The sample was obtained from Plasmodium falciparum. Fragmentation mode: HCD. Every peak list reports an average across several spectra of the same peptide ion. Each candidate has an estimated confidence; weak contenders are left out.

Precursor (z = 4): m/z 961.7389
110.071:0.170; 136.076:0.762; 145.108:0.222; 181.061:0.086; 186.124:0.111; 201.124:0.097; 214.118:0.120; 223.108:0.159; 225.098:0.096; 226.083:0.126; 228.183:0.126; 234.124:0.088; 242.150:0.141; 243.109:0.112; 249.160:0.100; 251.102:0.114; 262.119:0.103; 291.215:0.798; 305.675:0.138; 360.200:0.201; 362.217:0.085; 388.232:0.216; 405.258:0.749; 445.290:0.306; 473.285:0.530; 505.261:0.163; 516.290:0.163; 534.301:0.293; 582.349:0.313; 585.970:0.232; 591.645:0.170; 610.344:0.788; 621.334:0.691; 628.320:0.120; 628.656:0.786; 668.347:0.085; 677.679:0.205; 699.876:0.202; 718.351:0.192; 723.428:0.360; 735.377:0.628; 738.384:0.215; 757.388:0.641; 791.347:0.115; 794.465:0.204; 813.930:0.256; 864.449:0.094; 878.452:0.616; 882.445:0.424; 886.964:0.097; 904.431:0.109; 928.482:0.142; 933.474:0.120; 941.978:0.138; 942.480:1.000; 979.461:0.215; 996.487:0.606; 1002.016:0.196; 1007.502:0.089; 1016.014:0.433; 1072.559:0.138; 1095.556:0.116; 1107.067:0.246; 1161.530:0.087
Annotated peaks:
942.480 b14++
291.215 y1
610.344 b4
628.656 b14+++
136.076 imm(Y)
405.258 y2
621.334 y4
757.388 b11++
735.377 y5
878.452 b13++
996.487 y7
473.285 b3
1016.014 b15++
882.445 y6
723.428 b5
582.349 a4
445.290 a3
534.301 y3
813.930 b12++
1107.067 b17-H2O++
585.970 b13+++
145.108 tag ion
388.232 y2-NH3
979.461 y7-NH3
677.679 b15+++
794.465 b6
699.876 b10++
360.200 b2
718.351 y5-NH3
110.071 imm(H)
516.290 y3-H2O
505.261 b11+++
223.108 int(SY-CO)
242.150 int(LQ)
1072.559 b16++
305.675 b4++
214.118 int(NV)
933.474 b14-H2O++
1095.556 y8
251.102 int(SY)
243.109 int(QN)
186.124 int(NV-CO)
262.119 int(NF)
201.124 int(IS)
1007.502 b15-NH3++
234.124 int(NF-CO)
362.217 b5++
Best candidate: (itraq4)-TNLHIAGC(cam)K(itraq4)DDIEQFISYLQNVNFNSENK(itraq4)
Match confidence: very high
Order taken from the database: T1-N2, G7-D10, S17-N21